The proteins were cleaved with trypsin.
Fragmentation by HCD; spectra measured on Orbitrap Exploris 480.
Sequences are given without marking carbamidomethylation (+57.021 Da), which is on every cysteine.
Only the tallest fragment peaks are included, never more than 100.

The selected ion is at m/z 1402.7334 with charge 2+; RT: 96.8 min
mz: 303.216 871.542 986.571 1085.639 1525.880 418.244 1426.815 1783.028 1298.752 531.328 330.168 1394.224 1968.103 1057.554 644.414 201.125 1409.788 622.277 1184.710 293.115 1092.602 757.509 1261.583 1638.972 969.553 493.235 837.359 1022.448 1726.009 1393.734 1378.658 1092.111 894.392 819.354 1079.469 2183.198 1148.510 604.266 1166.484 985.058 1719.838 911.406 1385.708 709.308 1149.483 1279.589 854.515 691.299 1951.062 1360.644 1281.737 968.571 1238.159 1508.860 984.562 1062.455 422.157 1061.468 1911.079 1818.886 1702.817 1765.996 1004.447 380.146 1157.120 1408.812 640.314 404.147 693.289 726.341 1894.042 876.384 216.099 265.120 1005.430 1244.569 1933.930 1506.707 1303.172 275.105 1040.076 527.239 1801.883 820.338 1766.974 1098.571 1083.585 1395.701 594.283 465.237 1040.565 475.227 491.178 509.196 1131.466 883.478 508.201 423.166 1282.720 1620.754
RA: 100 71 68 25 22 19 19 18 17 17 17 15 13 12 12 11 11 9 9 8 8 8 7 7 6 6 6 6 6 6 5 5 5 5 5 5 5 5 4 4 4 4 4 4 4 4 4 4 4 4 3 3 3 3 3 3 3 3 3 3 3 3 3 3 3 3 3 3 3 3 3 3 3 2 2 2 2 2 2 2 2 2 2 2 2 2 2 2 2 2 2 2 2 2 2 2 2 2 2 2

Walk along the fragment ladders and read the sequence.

Precursor neutral mass is 2803.452 Da (m/z 1402.7334, charge state 2+).

The y series goes from the C-terminus, and its starting value is water plus a proton (19.018):
y2 303.216: +284.198 = a gap (could be K + R, in either order)
y3 418.244: +115.028 = D
y4 531.328: +113.084 = L/I
y5 644.414: +113.086 = L/I
y7 871.542: +227.128 = a gap (could be A + R, or L/I + N, or Q + V, in either order)
y8 986.571: +115.029 = perhaps D
y9 1085.639: +99.068 = V
y10 1184.710: +99.071 = V
y11 1298.752: +114.042 = N
y12 1426.815: +128.063 = Q
y13 1525.880: +99.065 = V
y14 1638.972: +113.092 = L/I
y15 1726.009: +87.037 = S
y16 1783.028: +57.019 = G
y17 1911.079: +128.051 = Q
y18 1968.103: +57.024 = G
y20 2183.198: +215.095 = a gap (could be N + T, or Q + S, in either order)
Last y ion to whole peptide (MH+): 621.26 = a gap (residues unknown)

We read the b series from the N-terminus, starting from a proton (1.007):
b2 201.125: +200.118 = a gap (could be L/I + S, or T + V, in either order)
b3 330.168: +129.043 = E
b4 493.235: +163.067 = Y
b5 622.277: +129.042 = E
b6 709.308: +87.031 = S
b8 894.392: +185.084 = a gap (could be A + N, or G + Q, in either order)
b9 1022.448: +128.056 = Q
b10 1079.469: +57.021 = G
b12 1279.589: +200.120 = a gap (could be L/I + S, or T + V, in either order)
b13 1378.658: +99.069 = V
b14 1506.707: +128.049 = Q
b15 1620.754: +114.047 = N
b16 1719.838: +99.084 = V
b18 1933.930: +214.092 = a gap (could be D + V, in either order)

Between the cleavages of b 709.308 and y 1968.103, by the precursor mass: 128.06 = Q

Together the steps give <gap 200.118>EYESQGQGSLVQNVV<gap 115.029><gap 227.128>LLD<gap 284.198>, with each open stretch written as its mass. Leu and Ile weigh the same, so both are written L.

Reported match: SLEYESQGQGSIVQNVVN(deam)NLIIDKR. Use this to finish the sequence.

Gap 200.118 -> SL (200.116)
Gap 115.029 -> N(deam) (115.027)
Gap 227.128 -> NL (227.127)
Gap 284.198 -> KR (284.196)
Total: 2803.435 Da calculated, 2803.452 Da from the precursor.

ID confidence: very strong
Fragment matches: b2 at 201.125 | internal-SQ at 216.099 | internal-EY-CO at 265.120 | internal-EY-H2O at 275.105 | internal-EY at 293.115 | y2 at 303.216 | b3 at 330.168 | internal-YES at 380.146 | internal-EYE-H2O at 404.147 | y3 at 418.244 | internal-EYE at 422.157 | a4 at 465.237 | b4-H2O at 475.227 | b4 at 493.235 | y4 at 531.328 | a5 at 594.283 | b5-H2O at 604.266 | b5 at 622.277 | y5 at 644.414 | b6-H2O at 691.299 | b6 at 709.308 | b7-H2O at 819.354 | b7-NH3 at 820.338 | y7-NH3 at 854.515 | y7 at 871.542 | b8-H2O at 876.384 | b8 at 894.392 | y8-NH3 at 969.553 | y18^2 at 984.562 | y18^2+i at 985.058 | y8 at 986.571 | b9-H2O at 1004.447 | b9-NH3 at 1005.430 | b9 at 1022.448 | y19-NH3^2 at 1040.076 | b10-H2O at 1061.468 | b10-NH3 at 1062.455 | b10 at 1079.469 | y20-NH3^2 at 1083.585 | y9 at 1085.639 | y20^2 at 1092.111 | b11-NH3 at 1149.483 | y10 at 1184.710 | y22^2 at 1238.159 | b12-H2O at 1261.583 | b12 at 1279.589 | y11-NH3 at 1281.737 | y11 at 1298.752 | b13-H2O at 1360.644 | b13 at 1378.658 | prec-H2O^2 at 1393.734 | prec-NH3^2 at 1394.224 | y12-H2O at 1408.812 | y12-NH3 at 1409.788 | y12 at 1426.815 | b14 at 1506.707 | y13-NH3 at 1508.860 | y13 at 1525.880 | b15 at 1620.754 | y14 at 1638.972 | b16-NH3 at 1702.817 | b16 at 1719.838 | y15 at 1726.009 | y16-NH3 at 1765.996 | y16 at 1783.028 | b17-NH3 at 1801.883 | b17 at 1818.886 | y17-NH3 at 1894.042 | y17 at 1911.079 | b18 at 1933.930 | y18-NH3 at 1951.062 | y18 at 1968.103 | y20 at 2183.198